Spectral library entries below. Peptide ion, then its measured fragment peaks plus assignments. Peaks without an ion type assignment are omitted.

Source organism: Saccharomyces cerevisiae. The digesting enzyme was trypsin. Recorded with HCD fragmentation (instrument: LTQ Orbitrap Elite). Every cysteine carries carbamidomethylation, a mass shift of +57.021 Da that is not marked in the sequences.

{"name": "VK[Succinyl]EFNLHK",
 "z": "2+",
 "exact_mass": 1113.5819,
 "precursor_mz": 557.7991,
 "peaks": [
  {"mz": 129.1019, "intensity": 10, "ion": "y1-H2O"},
  {"mz": 147.1134, "intensity": 9, "ion": "y1"},
  {"mz": 284.1732, "intensity": 20, "ion": "y2"},
  {"mz": 328.1865, "intensity": 63, "ion": "b2"},
  {"mz": 508.2714, "intensity": 30, "ion": "y7²⁺"},
  {"mz": 508.7695, "intensity": 30, "ion": "y7²⁺ iso1"},
  {"mz": 548.7928, "intensity": 20, "ion": "prec-H2O²⁺"},
  {"mz": 658.3716, "intensity": 33, "ion": "y5"},
  {"mz": 769.4064, "intensity": 9, "ion": "y6-H2O"},
  {"mz": 787.4107, "intensity": 100, "ion": "y6"},
  {"mz": 968.4971, "intensity": 16, "ion": "b7"},
  {"mz": 1015.5265, "intensity": 38, "ion": "y7"}
]}
Probability: 99%

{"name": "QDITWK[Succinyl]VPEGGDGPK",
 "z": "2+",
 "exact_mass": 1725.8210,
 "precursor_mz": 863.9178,
 "peaks": [
  {"mz": 244.0929, "intensity": 18, "ion": "b2"},
  {"mz": 357.1769, "intensity": 13, "ion": "b3"},
  {"mz": 458.2254, "intensity": 9, "ion": "b4"},
  {"mz": 530.2631, "intensity": 11, "ion": "y6"},
  {"mz": 644.3057, "intensity": 15, "ion": "b5"},
  {"mz": 756.3520, "intensity": 100, "ion": "y8"},
  {"mz": 854.9131, "intensity": 15, "ion": "prec-H2O²⁺"},
  {"mz": 855.4164, "intensity": 91, "ion": "y9"},
  {"mz": 1083.5444, "intensity": 40, "ion": "y10"},
  {"mz": 1269.6335, "intensity": 27, "ion": "y11"},
  {"mz": 1370.6802, "intensity": 23, "ion": "y12"}
]}
Probability: 98%

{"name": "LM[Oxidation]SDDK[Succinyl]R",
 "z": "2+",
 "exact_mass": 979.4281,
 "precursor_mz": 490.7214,
 "peaks": [
  {"mz": 261.1274, "intensity": 28, "ion": "b2"},
  {"mz": 403.2312, "intensity": 15, "ion": "y2"},
  {"mz": 434.1792, "intensity": 19, "ion": "y6²⁺"},
  {"mz": 458.7227, "intensity": 33, "ion": "prec-CH4SO²⁺"},
  {"mz": 633.2870, "intensity": 13, "ion": "y4"},
  {"mz": 720.3185, "intensity": 100, "ion": "y5"},
  {"mz": 867.3605, "intensity": 38, "ion": "y6"}
]}
Probability: 99%

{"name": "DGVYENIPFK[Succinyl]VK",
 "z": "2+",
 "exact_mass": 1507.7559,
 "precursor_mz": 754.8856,
 "peaks": [
  {"mz": 136.0749, "intensity": 7, "ion": "imm(Y)"},
  {"mz": 147.1122, "intensity": 5, "ion": "y1"},
  {"mz": 173.0554, "intensity": 4, "ion": "b2"},
  {"mz": 228.1327, "intensity": 4, "ion": "int NI"},
  {"mz": 244.1284, "intensity": 5, "ion": "a3"},
  {"mz": 246.1811, "intensity": 7, "ion": "y2"},
  {"mz": 272.1239, "intensity": 38, "ion": "b3"},
  {"mz": 293.1125, "intensity": 10, "ion": "int YE"},
  {"mz": 407.1566, "intensity": 12, "ion": "int YEN"},
  {"mz": 435.1874, "intensity": 8, "ion": "b4"},
  {"mz": 473.2375, "intensity": 4, "ion": "int PFK[Succinyl]"},
  {"mz": 474.2910, "intensity": 4, "ion": "y3"},
  {"mz": 520.2427, "intensity": 6, "ion": "int YENI"},
  {"mz": 536.2319, "intensity": 4, "ion": "a5"},
  {"mz": 564.2307, "intensity": 6, "ion": "b5"},
  {"mz": 572.3091, "intensity": 8, "ion": "int PFK[Succinyl]V"},
  {"mz": 619.3293, "intensity": 9, "ion": "y9²⁺"},
  {"mz": 621.3654, "intensity": 6, "ion": "y4"},
  {"mz": 661.2471, "intensity": 7, "ion": "b6-NH3"},
  {"mz": 678.2715, "intensity": 8, "ion": "b6"},
  {"mz": 718.4138, "intensity": 100, "ion": "y5"},
  {"mz": 763.3676, "intensity": 3, "ion": "a7"},
  {"mz": 774.3321, "intensity": 5, "ion": "b7-NH3"},
  {"mz": 791.3570, "intensity": 16, "ion": "b7"},
  {"mz": 831.5003, "intensity": 20, "ion": "y6"},
  {"mz": 945.5410, "intensity": 40, "ion": "y7"},
  {"mz": 1074.5818, "intensity": 42, "ion": "y8"},
  {"mz": 1237.6466, "intensity": 45, "ion": "y9"},
  {"mz": 1362.6613, "intensity": 4, "ion": "b11"}
]}
Probability: 99%